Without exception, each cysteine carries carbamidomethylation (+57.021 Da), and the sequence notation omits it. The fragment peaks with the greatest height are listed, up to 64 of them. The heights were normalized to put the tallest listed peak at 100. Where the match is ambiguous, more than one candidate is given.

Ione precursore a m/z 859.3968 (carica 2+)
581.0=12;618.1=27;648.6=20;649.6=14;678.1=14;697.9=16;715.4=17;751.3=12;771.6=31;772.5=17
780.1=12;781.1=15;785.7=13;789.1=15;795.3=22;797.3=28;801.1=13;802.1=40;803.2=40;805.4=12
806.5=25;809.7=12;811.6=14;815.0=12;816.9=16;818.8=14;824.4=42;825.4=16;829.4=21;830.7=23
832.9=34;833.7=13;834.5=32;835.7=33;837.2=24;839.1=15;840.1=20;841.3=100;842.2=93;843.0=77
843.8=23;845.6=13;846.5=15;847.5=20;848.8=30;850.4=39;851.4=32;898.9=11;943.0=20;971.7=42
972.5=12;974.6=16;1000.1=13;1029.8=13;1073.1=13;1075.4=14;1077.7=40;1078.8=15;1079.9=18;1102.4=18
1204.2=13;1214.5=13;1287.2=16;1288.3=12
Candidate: SANASGGAWNALNDDVR
Estimated confidence: 90%
PTMs: none; Calculated mass: 1716.7816 Da; Mass error: -1.5 ppm; Backbone bonds with an ion: 5 of 16; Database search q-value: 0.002; Precursor neutral mass: 1716.779 Da; Residues the ladder does not order: S1-A2, N3-S5, G6-A8, W9-L12, D14-R17
Labelled peaks: y5 618.1 | y9 1102.4 | y12 1287.2 | y15^2 780.1 | b13 1214.5 | y7 or b9 802.1 | prec-H2O^2 850.4 | y12 M+1 1288.3

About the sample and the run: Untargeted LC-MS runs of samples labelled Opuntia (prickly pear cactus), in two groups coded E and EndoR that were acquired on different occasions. Digestion: trypsin. Precursor fragmentation: CID. MS2 resolution: low (0.5 m/z tolerance).